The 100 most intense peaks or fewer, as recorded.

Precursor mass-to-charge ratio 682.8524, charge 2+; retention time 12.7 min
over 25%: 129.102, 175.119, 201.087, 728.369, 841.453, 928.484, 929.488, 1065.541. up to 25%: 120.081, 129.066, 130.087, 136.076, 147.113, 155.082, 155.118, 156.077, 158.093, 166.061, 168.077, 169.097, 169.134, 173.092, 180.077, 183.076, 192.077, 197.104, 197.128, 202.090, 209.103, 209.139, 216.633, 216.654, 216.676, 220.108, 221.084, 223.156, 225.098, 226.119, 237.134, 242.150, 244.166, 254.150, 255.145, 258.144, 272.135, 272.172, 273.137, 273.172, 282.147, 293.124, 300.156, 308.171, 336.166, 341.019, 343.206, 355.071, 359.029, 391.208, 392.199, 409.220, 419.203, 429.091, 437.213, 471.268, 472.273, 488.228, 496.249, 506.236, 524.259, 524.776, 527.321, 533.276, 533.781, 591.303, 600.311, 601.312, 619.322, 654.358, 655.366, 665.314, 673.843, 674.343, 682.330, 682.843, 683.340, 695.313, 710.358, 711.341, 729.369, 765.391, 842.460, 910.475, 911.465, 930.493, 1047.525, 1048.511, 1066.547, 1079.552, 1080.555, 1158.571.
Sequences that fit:
  EAVHSLQEQAPR, confident
Mods: none | Formula: C57H93N19O20 | Theoretical neutral mass: 1363.6844 Da | Share of listed intensity explained: 65% | Bond coverage: 10 of 11 | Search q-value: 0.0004 | Source protein: NEDD4-binding protein 3 (N4bp3, Q8C7U1) | Location: 417-428 | Measured neutral mass: 1363.690 Da | Residues whose order the peaks leave open: E1-A2
Matched peaks:
  158.09 y1-NH3
  169.10 int. AP
  173.09 a2
  175.12 y1
  183.08 b2-H2O
  197.10 int. HS-CO
  201.09 b2
  202.09 b2 13C
  209.14 int. VH-CO
  225.10 int. HS
  237.13 int. VH
  242.15 int. LQ
  255.15 y2-NH3
  272.17 y2
  282.15 b3-H2O
  300.16 b3
  308.17 int. AVH
  343.21 y3
  409.22 a4
  419.20 b4-H2O
  437.21 b4
  471.27 y4
  472.27 y4 13C
  506.24 b5-H2O
  533.28 y9^2+
  533.78 y9^2+ 13C
  600.31 y5
  601.31 y5 13C
  619.32 b6-H2O
  673.84 parent-H2O^2+
  674.34 parent-H2O^2+ 13C
  710.36 y6-H2O
  711.34 y6-NH3
  728.37 y6
  729.37 y6 13C
  765.39 b7
  841.45 y7
  842.46 y7 13C
  910.48 y8-H2O
  911.47 y8-NH3
  928.48 y8
  929.49 y8 13C
  930.49 y8 13C2
  1047.53 y9-H2O
  1048.51 y9-NH3
  1065.54 y9
  1066.55 y9 13C

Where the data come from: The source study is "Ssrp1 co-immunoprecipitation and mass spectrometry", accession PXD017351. The analysed material came from Mus musculus. Proteins were cut into peptides with trypsin. Spectra were recorded on Q Exactive using HCD fragmentation.